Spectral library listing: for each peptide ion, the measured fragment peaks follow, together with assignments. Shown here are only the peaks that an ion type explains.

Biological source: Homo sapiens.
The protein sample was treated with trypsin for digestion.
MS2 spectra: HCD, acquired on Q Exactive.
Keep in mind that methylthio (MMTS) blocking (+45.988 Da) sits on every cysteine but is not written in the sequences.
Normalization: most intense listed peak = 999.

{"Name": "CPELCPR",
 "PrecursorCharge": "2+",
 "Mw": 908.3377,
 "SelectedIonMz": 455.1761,
 "mz": [70.066, 84.045, 86.097, 102.055, 112.087, 122.009, 158.092, 175.119, 199.107, 215.139, 219.062, 227.102, 243.134, 247.057, 255.145, 272.171, 340.186, 376.099, 380.677, 404.141, 421.168, 534.252, 645.284, 663.295, 760.349],
 "height": [999, 38, 180, 94, 25, 97, 34, 109, 177, 25, 115, 132, 19, 51, 149, 161, 24, 30, 84, 27, 124, 307, 44, 226, 16],
 "ion": ["immonium P", "immonium E-H2O", "immonium L/I", "immonium E", "immonium R-NH3", "a1", "y1-NH3", "y1", "internal-PE-CO", "internal-EL-CO", "a2", "internal-PE", "internal-EL", "b2", "y2-NH3", "y2", "internal-PEL", "b3", "y6 2+", "y3-NH3", "y3", "y4", "y5-H2O", "y5", "y6"]}
ID confidence: 99%

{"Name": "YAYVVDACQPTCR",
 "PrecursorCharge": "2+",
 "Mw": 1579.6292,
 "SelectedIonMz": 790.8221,
 "mz": [136.076, 158.092, 171.113, 171.150, 175.119, 187.071, 199.108, 199.145, 207.113, 226.120, 235.108, 235.144, 263.139, 278.063, 286.139, 314.169, 334.176, 398.170, 504.201, 505.189, 522.215, 650.277, 782.363, 799.271, 870.308, 985.334, 1084.403, 1183.473],
 "height": [999, 19, 18, 20, 98, 25, 18, 15, 302, 17, 519, 257, 126, 27, 23, 18, 88, 273, 22, 206, 248, 58, 25, 131, 361, 343, 411, 146],
 "ion": ["immonium Y", "y1-NH3", "internal-PT-CO", "internal-VV-CO", "y1", "internal-DA", "internal-PT", "internal-VV", "a2", "internal-QP", "b2", "internal-YV-CO", "internal-YV", "internal-CQ", "internal-VDA", "internal-VVD", "internal-AYV", "b3", "y4-H2O", "y4-NH3", "y4", "y5", "b7", "y6", "y7", "y8", "y9", "y10"]}
ID confidence: 99%

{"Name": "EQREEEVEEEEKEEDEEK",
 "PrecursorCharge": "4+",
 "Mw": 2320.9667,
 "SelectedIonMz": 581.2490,
 "mz": [201.123, 229.118, 231.097, 240.097, 241.082, 245.077, 258.145, 259.093, 276.155, 387.188, 396.199, 520.221, 525.245, 631.257, 638.268, 649.268, 654.284, 672.297, 702.783, 711.783, 760.296, 778.307, 783.325, 801.337, 882.393, 906.408, 1164.470],
 "height": [79, 123, 130, 91, 357, 95, 385, 245, 291, 397, 148, 99, 494, 115, 105, 122, 779, 307, 129, 100, 129, 317, 999, 438, 112, 134, 137],
 "ion": ["internal-EV-CO", "internal-EV", "internal-EE-CO", "b2-H2O", "b2-NH3", "internal-ED", "y2-H2O", "internal-EE", "y2", "y3-H2O", "b3-H2O", "y4", "b4-H2O", "y5-H2O", "y10-H2O 2+", "y5", "b5-H2O", "b5", "y11-H2O 2+", "y11 2+", "y6-H2O", "y6", "b6-H2O", "b6", "b7-H2O", "y7", "y9"]}
ID confidence: 99%

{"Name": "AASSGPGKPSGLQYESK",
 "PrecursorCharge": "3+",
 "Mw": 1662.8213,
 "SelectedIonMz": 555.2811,
 "mz": [115.087, 127.087, 129.102, 130.086, 136.075, 143.081, 147.077, 147.113, 155.081, 157.061, 157.097, 159.076, 175.072, 185.091, 186.123, 212.103, 216.134, 224.102, 230.113, 234.145, 242.115, 283.176, 299.136, 299.172, 340.197, 345.177, 355.199, 363.187, 421.169, 483.257, 526.249, 637.286, 645.838, 654.307, 674.352, 717.866, 761.381, 824.414, 911.452, 990.496, 1008.500],
 "height": [470, 48, 819, 72, 140, 490, 52, 158, 195, 55, 37, 52, 34, 63, 215, 72, 33, 44, 116, 434, 38, 530, 49, 39, 148, 132, 57, 40, 45, 156, 183, 141, 162, 120, 44, 69, 111, 53, 128, 65, 999],
 "ion": ["a2", "internal-GP-CO", "y1-H2O", "y1-NH3", "immonium Y", "b2", "internal-SS-CO", "y1", "internal-GP", "internal-SS-H2O", "internal-PS-CO", "internal-AS", "internal-SS", "internal-PS", "internal-GK", "b3-H2O", "y2-H2O", "internal-SGP-H2O", "b3", "y2", "internal-SGP", "internal-PGK", "b4-H2O", "internal-GLQ", "internal-GPGK", "y3-H2O", "internal-PSGL", "y3", "internal-QYE", "internal-PSGLQ", "y4", "y5-NH3", "y12 2+", "y5", "y13 2+", "y14 2+", "y15 2+", "y7", "y8", "y9-H2O", "y9"]}
ID confidence: 99%

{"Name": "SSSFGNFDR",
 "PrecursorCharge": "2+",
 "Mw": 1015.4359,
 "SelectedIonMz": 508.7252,
 "mz": [87.056, 112.087, 120.081, 147.076, 157.060, 158.092, 172.071, 175.071, 175.119, 207.113, 235.106, 244.092, 437.216, 534.234, 551.257, 591.250, 608.278, 755.344, 842.375],
 "height": [24, 26, 999, 388, 221, 84, 137, 179, 447, 392, 81, 161, 48, 33, 103, 31, 514, 192, 135],
 "ion": ["immonium N", "immonium R-NH3", "immonium F", "a2", "b2-H2O", "y1-NH3", "internal-GN", "b2", "y1", "internal-SF-CO", "internal-SF", "b3-H2O", "y3", "y4-NH3", "y4", "y5-NH3", "y5", "y6", "y7"]}
ID confidence: 99%

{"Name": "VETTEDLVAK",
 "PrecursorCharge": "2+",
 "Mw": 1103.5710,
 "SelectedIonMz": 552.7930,
 "mz": [84.045, 84.081, 86.097, 88.040, 102.056, 129.102, 130.086, 147.113, 185.092, 200.140, 201.123, 203.102, 218.149, 229.118, 231.097, 245.076, 317.218, 328.185, 330.167, 346.122, 358.163, 430.303, 447.171, 542.248, 545.327, 674.369, 775.415, 876.452],
 "height": [113, 192, 358, 33, 263, 261, 150, 209, 97, 39, 999, 47, 200, 443, 39, 30, 141, 34, 30, 129, 30, 49, 127, 102, 110, 55, 46, 105],
 "ion": ["immonium E-H2O", "immonium K-NH3", "immonium L/I", "immonium D", "immonium E", "y1-H2O", "y1-NH3", "y1", "internal-TT-H2O", "y2-H2O", "a2", "internal-TT", "y2", "b2", "internal-ET", "internal-ED", "y3", "internal-DLV", "b3", "internal-TED", "internal-EDL", "y4", "internal-TTED", "b5-H2O", "y5", "y6", "y7", "y8"]}
ID confidence: 99%